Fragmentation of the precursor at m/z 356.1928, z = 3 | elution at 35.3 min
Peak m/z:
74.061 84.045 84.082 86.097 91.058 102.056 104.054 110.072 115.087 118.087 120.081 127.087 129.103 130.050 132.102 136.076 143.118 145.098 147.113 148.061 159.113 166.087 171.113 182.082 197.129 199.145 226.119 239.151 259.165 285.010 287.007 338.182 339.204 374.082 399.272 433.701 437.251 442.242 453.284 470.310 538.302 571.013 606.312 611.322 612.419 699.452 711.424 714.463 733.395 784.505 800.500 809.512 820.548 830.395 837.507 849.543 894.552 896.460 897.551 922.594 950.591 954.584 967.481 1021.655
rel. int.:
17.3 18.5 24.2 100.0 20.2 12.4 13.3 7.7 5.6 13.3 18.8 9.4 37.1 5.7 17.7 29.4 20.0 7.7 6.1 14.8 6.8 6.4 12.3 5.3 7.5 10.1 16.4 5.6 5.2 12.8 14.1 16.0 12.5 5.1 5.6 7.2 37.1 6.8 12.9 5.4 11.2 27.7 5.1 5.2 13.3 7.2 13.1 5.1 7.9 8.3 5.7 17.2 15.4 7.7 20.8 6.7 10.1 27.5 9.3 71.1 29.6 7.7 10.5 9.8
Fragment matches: 74.061 [T immonium], 86.097 [L/I immonium], 136.076 [Y immonium], 143.118 [a2], 171.113 [b2], 182.082 [y1], 338.182 [y2], 437.251 [y3], 442.242 [b4], 538.302 [y4], 896.460 [y7]
Plausible peptides:
1) GLRDSTVRY (0.99)
Molecular formula: C45H75N15O15 | Calculated monoisotopic mass: 1065.5567 Da | Matched intensity: 29% | Bond coverage: 6 of 8 | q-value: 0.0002 | Source protein: ATP-sensitive inward rectifier potassium channel 10 (KCNJ10, P78508) | Position in protein: 341-349 | Taxon: Homo sapiens

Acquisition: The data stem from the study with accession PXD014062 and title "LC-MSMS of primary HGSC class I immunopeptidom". Species of origin: Homo sapiens. Conditions of this sample: material: ovarian tumor tissue; clinical group: high-grade serous ovarian carcinoma; extract: MHC class I immunoprecipitated peptides (W6/32). A protease was not used on the sample before the peptides were measured. Acquired on Q Exactive HF.